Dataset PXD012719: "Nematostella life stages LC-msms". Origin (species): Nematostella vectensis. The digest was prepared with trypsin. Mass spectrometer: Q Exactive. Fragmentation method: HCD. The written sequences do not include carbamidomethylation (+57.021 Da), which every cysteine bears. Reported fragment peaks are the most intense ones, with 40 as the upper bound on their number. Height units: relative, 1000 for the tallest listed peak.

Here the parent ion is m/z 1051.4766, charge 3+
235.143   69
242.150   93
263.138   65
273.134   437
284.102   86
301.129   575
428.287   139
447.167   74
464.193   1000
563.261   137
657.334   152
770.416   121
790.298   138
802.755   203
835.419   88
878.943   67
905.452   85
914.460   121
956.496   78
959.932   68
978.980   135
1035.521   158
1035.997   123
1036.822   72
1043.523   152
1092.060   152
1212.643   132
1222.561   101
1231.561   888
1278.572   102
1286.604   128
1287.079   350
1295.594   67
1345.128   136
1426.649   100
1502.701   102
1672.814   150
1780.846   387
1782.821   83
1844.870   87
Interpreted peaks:
y6	657.334
y7 +L	770.416
y8 +W	956.496
y9 +S	1043.523
y13	1502.701
y15 +GL	1672.814
y17 +GD	1844.870
y23++	1231.561
y24++ +Q	1295.594
y25++ +V	1345.128
y26++ +Y	1426.649
b2 +NW	301.129
b3 +Y	464.193
b4 +V	563.261
y23-H2O++	1222.561
y24-H2O++	1286.604
y24-NH3++	1287.079
b2-NH3	284.102
b3-NH3	447.167
a2	273.134
internal YV-CO	235.143
internal YV	263.138
Call: NWYVQPSCATTGDGLCEGLSWLTANHKS
Conf.: 90%
Modified residues: only the fixed ones; Calculated mass: 3151.4128 Da; Share of listed intensity explained: 68%; Protein match: ADP-ribosylation factor 6 (NEMVEDRAFT_v1g236955, A7S616); Location: 148-175; Organism: Nematostella vectensis